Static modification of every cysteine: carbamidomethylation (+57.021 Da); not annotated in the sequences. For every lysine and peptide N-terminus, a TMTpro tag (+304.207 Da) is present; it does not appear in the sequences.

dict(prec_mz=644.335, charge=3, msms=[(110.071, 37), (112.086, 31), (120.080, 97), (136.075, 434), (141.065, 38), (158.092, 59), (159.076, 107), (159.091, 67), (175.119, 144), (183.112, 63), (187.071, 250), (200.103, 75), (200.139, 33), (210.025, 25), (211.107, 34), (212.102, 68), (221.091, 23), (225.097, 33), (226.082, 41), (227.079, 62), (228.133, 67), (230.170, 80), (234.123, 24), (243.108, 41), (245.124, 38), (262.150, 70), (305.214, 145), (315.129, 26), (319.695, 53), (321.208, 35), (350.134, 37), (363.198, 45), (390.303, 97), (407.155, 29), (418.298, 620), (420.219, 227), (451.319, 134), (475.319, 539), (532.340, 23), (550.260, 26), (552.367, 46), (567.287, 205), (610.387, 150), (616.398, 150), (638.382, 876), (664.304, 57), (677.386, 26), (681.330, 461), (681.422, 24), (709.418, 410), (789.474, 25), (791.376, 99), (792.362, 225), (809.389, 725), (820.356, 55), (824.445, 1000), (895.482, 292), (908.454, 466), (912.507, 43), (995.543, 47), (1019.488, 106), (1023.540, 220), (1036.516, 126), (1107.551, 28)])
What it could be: {"LGYADAQVQNFGTSR": 0.99}
Theoretical neutral mass: 1929.9869 Da
Ion assignments: 112.086 imm R-NH3; 120.080 imm F; 136.075 imm Y; 141.065 internal GT-H2O; 158.092 y1-NH3; 159.076 internal GT; 175.119 y1; 187.071 internal AD; 200.103 internal AQ; 200.139 internal QV-CO; 221.091 internal GY; 228.133 internal QV; 243.108 internal QN; 245.124 y2-NH3; 262.150 y2; 305.214 intact tag; 315.129 internal DAQ; 350.134 internal YAD; 363.198 y3; 390.303 a1; 407.155 internal GYAD; 418.298 b1; 420.219 y4; 475.319 b2; 550.260 y5-NH3; 567.287 y5; 610.387 a3; 638.382 b3; 664.304 y6-NH3; 681.330 y6; 681.422 a4; 709.418 b4; 791.376 y7-H2O; 792.362 y7-NH3; 809.389 y7; 824.445 b5; 895.482 b6; 908.454 y8; 995.543 a7; 1019.488 y9-NH3; 1023.540 b7; 1036.516 y9; 1107.551 y10

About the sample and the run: The peptides come from proteins digested with trypsin. MS/MS acquired on Orbitrap Exploris 480. Peaks come from MaxQuant's processed lists, in which most multiply charged fragments are given as 1+.